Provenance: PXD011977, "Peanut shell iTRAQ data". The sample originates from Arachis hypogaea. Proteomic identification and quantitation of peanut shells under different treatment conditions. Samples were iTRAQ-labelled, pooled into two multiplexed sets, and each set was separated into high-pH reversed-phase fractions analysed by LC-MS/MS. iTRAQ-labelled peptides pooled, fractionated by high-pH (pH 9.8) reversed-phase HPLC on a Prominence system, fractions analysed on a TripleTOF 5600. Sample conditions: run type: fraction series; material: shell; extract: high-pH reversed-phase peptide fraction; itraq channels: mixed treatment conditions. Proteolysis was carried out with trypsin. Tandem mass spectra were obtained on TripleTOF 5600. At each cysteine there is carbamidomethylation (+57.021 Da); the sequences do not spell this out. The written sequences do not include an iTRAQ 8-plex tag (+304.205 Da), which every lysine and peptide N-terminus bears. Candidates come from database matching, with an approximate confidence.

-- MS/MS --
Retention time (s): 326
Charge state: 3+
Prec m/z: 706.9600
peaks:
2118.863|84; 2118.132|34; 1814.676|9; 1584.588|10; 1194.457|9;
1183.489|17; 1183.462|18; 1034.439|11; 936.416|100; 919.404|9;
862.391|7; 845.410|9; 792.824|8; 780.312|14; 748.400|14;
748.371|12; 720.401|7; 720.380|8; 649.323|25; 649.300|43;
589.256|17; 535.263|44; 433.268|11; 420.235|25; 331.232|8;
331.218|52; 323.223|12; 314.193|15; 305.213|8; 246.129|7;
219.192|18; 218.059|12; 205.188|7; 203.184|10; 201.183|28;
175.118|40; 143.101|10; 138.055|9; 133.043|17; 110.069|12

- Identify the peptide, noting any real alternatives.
    DDNVCCN(+0.98)GCLCDRR | near certain

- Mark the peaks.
  175.118  y1 +R
331.218  y2 +R
936.416  y7
1584.588  y12
420.235  b1 +D
535.263  b2 +D
649.300  b3 +N
748.371  b4 +V
1183.462  b7 +CCN(+0.98)
314.193  y2-NH3
589.256  y4-NH3
1194.457  y9-NH3
720.380  a4
2118.863  prec
218.059  internal GC
133.043  immonium C(cam)
305.213  cleaved tag

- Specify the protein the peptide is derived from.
  Bowman-Birk type proteinase inhibitor A-II (P01066), residues 7 to 20 (not unique: other genes encoding it, 3).

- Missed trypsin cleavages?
  Cleavage did not occur after R13; the total is 1.